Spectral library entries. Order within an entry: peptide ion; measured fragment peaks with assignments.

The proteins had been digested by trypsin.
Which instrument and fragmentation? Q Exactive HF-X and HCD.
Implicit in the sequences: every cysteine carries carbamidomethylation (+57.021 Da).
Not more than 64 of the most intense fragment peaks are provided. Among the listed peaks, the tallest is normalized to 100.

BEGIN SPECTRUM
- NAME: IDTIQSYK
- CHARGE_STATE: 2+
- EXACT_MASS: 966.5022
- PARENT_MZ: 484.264
102.057;13%  104.055;11%  110.073;61%  120.083;10%  129.104;33%(y(1)-H2O)  130.088;17%(y(1)-NH3)  136.078;28%(imm. Y)  143.120;20%
147.115;26%(y(1))  158.094;7%  159.079;7%  171.078;7%  175.122;53%  183.115;18%  187.146;11%  189.089;19%
197.131;7%  199.183;7%  201.126;32%(a(2))  215.142;77%  217.085;12%  221.107;10%  223.159;10%  229.122;28%(b(2))
234.148;8%  243.137;57%  249.102;14%  251.154;8%  267.113;19%  288.207;23%  298.192;75%  310.181;9%(y(2))
312.159;8%(b(3)-H2O)  330.171;8%(b(3))  345.197;10%  353.708;44%  362.714;32%  397.213;19%(y(3))  401.293;18%  409.227;12%
418.231;39%  427.236;29%  458.315;100%  465.766;8%  466.276;7%  474.772;9%  481.249;8%  507.265;7%(y(4)-H2O)
508.246;11%(y(4)-NH3)  509.241;9%  525.273;17%(y(4))  530.339;7%  572.296;10%  579.290;8%  595.376;63%  638.361;10%(y(5))
673.368;14%  703.329;8%  706.412;7%  724.422;69%  739.408;38%(y(6))  836.430;17%(y(7)-H2O)  853.466;32%  854.442;61%(y(7))
END SPECTRUM
Chance of being right: 99%

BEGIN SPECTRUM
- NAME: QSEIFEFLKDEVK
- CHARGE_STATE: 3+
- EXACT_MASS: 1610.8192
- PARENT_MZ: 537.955
101.073;6%(a(1))  102.057;19%(imm. E)  120.083;40%(imm. F)  126.057;9%  129.104;27%(y(1)-H2O)  130.088;15%(y(1)-NH3)  147.115;24%(y(1))  155.120;12%
171.079;12%  171.152;11%  175.121;13%  183.115;16%  183.152;50%  185.168;12%  197.131;9%  198.091;6%(b(2)-H2O)
199.075;9%(b(2)-NH3)  199.147;26%  200.142;100%  211.147;45%  213.163;7%  215.142;6%  217.085;6%  228.138;39%
233.168;8%  246.185;24%(y(2))  249.127;12%  277.122;15%  300.938;9%  310.111;5%  310.217;19%  327.141;6%
327.207;37%  328.118;6%(b(3)-NH3)  392.209;6%  409.237;49%  424.198;6%  426.278;12%  433.752;6%  439.757;12%(y(7)^2+)
440.208;7%  490.249;10%  495.275;5%(y(8)-H2O^2+)  504.280;9%(y(8)^2+)  522.316;10%  531.951;19%(precursor-H2O^3+)  577.816;32%(y(9)^2+)  587.289;5%(b(5)-H2O)
595.365;15%  618.355;16%(y(5))  623.371;11%  634.358;9%(y(10)^2+)  689.874;6%(y(11)-H2O^2+)  710.403;19%  716.336;12%(b(6)-H2O)  731.437;14%(y(6))
767.427;86%  863.409;7%(b(7)-H2O)  866.497;77%  878.513;18%(y(7))  979.581;14%  1007.553;7%(y(8))  1076.637;48%  1154.629;6%(y(9))
END SPECTRUM
Chance of being right: 99%

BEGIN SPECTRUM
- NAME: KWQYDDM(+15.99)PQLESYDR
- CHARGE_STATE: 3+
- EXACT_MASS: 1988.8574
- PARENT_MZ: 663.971
110.073;13%  115.088;26%  120.083;13%  129.104;50%  136.064;11%  136.078;75%(imm. Y)  147.115;18%  159.094;10%(imm. W)
171.079;11%  175.122;44%(y(1))  226.122;43%  228.138;13%  233.169;11%  248.165;21%  249.163;44%  261.163;42%
277.159;10%  279.138;36%  284.166;10%  285.160;18%  300.944;10%  305.187;83%  320.165;16%  339.207;16%(internal PQL)
356.235;10%  357.238;11%  360.236;9%  366.220;14%  367.223;18%  384.229;28%  385.232;35%  386.241;13%
404.257;95%  434.210;11%  443.248;10%(b(3))  490.311;12%  495.738;13%(y(8)-NH3^2+)  500.295;15%  504.250;31%(y(8)^2+)  518.307;15%
540.249;28%(y(4))  551.328;17%  562.792;23%  621.345;82%  645.355;9%  646.409;40%  647.324;100%  654.321;10%
669.295;42%(y(5))  782.377;54%(y(6))  799.353;10%  824.409;12%  836.370;24%(b(6))  841.419;30%  856.874;19%  893.415;10%(y(7)-NH3)
906.432;13%  907.440;16%  919.405;10%(b(7)-CH4SO)  938.405;12%  938.907;16%  983.404;32%(b(7))  1007.488;27%(y(8))  1153.531;12%
END SPECTRUM
Chance of being right: 99%

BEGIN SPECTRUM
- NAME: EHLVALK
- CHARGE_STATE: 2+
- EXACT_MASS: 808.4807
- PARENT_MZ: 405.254
100.078;4%  110.073;10%(imm. H)  120.083;7%  129.104;34%(y(1)-H2O)  130.088;17%(y(1)-NH3)  136.078;7%  141.104;8%  143.120;100%
145.099;8%  147.115;27%(y(1))  157.136;15%  169.099;9%  171.115;41%  173.095;9%  175.122;28%  183.058;7%
183.152;10%  185.131;15%  185.167;9%  197.131;5%  199.183;72%  211.147;5%  213.163;6%  221.106;7%
227.179;25%  249.102;20%(b(2)-H2O)  260.201;7%(y(2))  267.113;12%(b(2))  282.186;7%  284.201;16%  285.147;9%  312.182;21%
326.667;9%  331.239;8%(y(3))  335.672;24%  340.665;5%  340.730;9%(y(6)^2+)  361.225;16%  362.184;20%(b(3)-H2O)  370.213;9%
371.190;23%  380.198;5%(b(3))  387.193;8%  396.249;11%(precursor-H2O^2+)  418.728;8%  427.733;9%  430.308;8%(y(4))  441.225;10%
458.243;20%  461.255;8%(b(4)-H2O)  512.261;7%  529.281;21%  532.291;9%(b(5)-H2O)  533.282;5%  543.394;12%(y(5))  550.306;5%(b(5))
569.287;40%  642.367;16%  670.336;46%  680.343;15%  695.379;5%  707.327;10%  723.361;8%  741.374;88%
END SPECTRUM
Chance of being right: 99%

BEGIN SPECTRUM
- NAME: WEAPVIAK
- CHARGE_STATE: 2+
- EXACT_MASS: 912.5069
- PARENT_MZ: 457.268
110.073;22%  120.083;8%  129.104;23%(y(1)-H2O)  130.067;16%  130.089;14%(y(1)-NH3)  132.083;20%  136.078;49%  141.105;6%
147.115;37%(y(1))  159.094;54%(imm. W)  169.136;6%  170.063;77%  175.122;29%  183.115;17%  185.168;23%  197.131;13%
200.142;29%(y(2)-H2O)  211.111;14%  213.163;13%  216.105;24%  218.153;17%(y(2))  225.105;7%  228.138;73%  244.169;36%
249.163;20%  251.153;7%  268.169;8%(internal APV)  271.111;8%  277.159;6%  283.148;15%  285.137;6%  286.673;53%
288.139;10%(a(2))  288.207;14%  299.107;15%  310.177;8%  310.215;10%(internal PVI)  316.133;14%(b(2))  331.239;16%(y(3))  343.216;18%
348.209;11%  370.143;7%  381.256;12%(internal APVI)  383.211;7%  391.727;7%  398.222;6%  400.238;31%  405.722;7%
435.278;50%  439.135;10%  448.754;23%(precursor-NH3^2+)  527.363;28%(y(5))  566.269;7%  572.339;100%  582.323;6%  598.401;39%(y(6))
602.370;14%  636.352;9%  685.424;46%  701.440;30%  709.436;14%(y(7)-H2O)  727.445;28%(y(7))  799.469;40%  810.437;27%
END SPECTRUM
Chance of being right: 99%